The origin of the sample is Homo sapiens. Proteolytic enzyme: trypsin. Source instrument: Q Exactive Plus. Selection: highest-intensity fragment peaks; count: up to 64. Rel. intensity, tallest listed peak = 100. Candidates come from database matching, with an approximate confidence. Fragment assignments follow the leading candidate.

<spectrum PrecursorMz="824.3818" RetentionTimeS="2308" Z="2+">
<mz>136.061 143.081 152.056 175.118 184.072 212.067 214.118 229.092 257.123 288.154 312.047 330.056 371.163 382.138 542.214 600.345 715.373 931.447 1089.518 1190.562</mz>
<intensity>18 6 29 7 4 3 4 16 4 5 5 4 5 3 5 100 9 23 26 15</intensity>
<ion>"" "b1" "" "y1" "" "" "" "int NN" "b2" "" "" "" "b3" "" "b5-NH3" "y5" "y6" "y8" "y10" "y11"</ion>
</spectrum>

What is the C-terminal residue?
Arginine, written R.

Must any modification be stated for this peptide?
Yes. Mods: carbamylation on the N-terminus.

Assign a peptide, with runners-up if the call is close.
(+43.01)-VNNSTGTSEDPSLQR (prob. 85%)